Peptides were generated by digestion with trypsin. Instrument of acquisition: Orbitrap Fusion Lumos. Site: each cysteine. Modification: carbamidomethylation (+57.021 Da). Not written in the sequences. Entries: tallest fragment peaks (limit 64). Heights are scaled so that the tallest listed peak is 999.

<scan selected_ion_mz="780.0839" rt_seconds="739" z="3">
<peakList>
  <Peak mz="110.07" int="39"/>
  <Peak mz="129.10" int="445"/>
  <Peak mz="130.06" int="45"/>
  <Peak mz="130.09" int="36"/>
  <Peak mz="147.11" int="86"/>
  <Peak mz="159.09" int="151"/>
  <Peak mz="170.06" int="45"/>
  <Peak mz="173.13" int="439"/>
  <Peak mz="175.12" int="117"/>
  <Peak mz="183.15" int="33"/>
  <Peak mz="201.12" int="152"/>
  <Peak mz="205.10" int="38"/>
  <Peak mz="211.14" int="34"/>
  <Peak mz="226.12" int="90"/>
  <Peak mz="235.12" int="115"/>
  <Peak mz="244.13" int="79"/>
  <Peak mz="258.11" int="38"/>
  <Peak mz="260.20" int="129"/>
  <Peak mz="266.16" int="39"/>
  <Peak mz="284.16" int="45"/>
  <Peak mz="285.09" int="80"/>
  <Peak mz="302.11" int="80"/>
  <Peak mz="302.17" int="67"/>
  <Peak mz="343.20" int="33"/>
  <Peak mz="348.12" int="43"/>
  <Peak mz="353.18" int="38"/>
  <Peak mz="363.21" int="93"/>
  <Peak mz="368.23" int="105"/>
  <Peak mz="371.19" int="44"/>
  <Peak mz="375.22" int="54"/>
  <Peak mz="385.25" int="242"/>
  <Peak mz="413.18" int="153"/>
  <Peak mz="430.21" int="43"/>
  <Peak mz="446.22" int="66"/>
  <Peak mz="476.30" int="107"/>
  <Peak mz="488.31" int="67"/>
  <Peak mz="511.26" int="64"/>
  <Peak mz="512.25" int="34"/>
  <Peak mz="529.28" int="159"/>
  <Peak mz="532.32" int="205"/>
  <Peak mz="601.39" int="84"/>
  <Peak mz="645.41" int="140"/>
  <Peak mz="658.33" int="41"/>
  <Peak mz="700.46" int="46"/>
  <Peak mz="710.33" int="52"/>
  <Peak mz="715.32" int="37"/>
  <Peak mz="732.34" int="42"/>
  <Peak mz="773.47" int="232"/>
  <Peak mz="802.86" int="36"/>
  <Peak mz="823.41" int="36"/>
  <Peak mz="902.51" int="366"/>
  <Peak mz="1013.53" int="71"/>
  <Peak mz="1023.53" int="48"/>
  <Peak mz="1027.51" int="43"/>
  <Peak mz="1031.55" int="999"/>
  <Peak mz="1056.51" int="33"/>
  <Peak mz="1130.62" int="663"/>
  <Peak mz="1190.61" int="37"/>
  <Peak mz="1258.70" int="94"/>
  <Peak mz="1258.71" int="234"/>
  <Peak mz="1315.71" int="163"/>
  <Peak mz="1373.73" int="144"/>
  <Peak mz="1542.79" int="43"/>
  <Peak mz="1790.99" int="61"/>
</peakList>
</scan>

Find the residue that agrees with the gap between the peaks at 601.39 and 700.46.
For a gap of 99.07, the match is valine (V), with residue mass 99.07.

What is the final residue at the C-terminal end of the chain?
K = lysine.

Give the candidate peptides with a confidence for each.
SLTMDPHKLPSSSEQVILDLK
Conf.: 0.99

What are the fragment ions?
110.07 imm(H); 129.10 y1-H2O; 130.09 y1-NH3; 147.11 y1; 173.13 a2; 201.12 b2; 260.20 y2; 284.16 b3-H2O; 302.17 b3; 375.22 y3; 488.31 y4; 601.39 y5; 700.46 y6; 1023.53 b9; 1315.71 y12; 1790.99 y16
Likely also present: WDKVEEQLFPLR, charge 2, m/z 780.42; its peaks: 175.12 y1; 302.11 b2; 385.25 y3; 430.21 b3; 529.28 b4; 532.32 y4; 645.41 y5; 773.47 y6; 902.51 y7; 1031.55 y8; 1130.62 y9; 1258.71 y10; 1373.73 y11